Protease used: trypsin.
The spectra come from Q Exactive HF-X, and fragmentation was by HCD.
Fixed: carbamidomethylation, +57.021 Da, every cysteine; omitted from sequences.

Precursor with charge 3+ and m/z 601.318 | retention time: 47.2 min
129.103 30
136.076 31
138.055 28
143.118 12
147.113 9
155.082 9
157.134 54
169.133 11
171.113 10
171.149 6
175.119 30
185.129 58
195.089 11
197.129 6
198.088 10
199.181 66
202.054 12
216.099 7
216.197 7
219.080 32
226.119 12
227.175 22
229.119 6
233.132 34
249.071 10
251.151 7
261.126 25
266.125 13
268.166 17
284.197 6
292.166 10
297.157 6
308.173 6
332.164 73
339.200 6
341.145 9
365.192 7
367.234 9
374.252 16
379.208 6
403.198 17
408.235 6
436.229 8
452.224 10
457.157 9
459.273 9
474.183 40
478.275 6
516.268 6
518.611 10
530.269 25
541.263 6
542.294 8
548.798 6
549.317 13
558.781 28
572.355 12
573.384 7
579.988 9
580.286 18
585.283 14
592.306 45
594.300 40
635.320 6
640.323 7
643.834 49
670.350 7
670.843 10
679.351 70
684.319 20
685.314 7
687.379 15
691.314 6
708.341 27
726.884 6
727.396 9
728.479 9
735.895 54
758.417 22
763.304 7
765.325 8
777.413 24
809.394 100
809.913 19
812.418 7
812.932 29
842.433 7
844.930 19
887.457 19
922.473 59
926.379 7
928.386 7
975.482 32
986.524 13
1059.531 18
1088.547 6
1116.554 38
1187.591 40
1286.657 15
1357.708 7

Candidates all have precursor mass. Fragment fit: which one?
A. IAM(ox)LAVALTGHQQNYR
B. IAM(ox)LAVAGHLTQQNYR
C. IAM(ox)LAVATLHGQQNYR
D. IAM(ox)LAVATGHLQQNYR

B, peptide IAM(ox)LAVAGHLTQQNYR. Ion types: b and y; matched: 16 for A, 20 for B, 16 for C and 16 for D.

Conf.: 0.99
Peak identities: Y immonium (136.076); int AV-CO (143.118); a2 (157.134); int AV (171.113); y1 (175.119); b2 (185.129); int GH (195.089); int AM(ox) (219.080); int M(ox)L-CO (233.132); int HL (251.151); int M(ox)L (261.126); int AGH (266.125); b3-CH4SO (268.166); int LAV (284.197); int GHL (308.173); b3 (332.164); int VAGH (365.192); int AGHL (379.208); int AM(ox)LA (403.198); y3 (452.224); y8++ (530.269); y9++ (558.781); parent-CH4SO+++ (579.988); y4 (580.286); y10++ (594.300); y11-NH3++ (635.320); y11++ (643.834); y12-H2O++ (670.350); y12-NH3++ (670.843); y12++ (679.351); y5-NH3 (691.314); y5 (708.341); y13-H2O++ (726.884); y13++ (735.895); y6 (809.394); y15-CH4SO++ (812.932); y15++ (844.930); y7 (922.473); y8 (1059.531); y9 (1116.554); y10 (1187.591); y11 (1286.657); y12 (1357.708)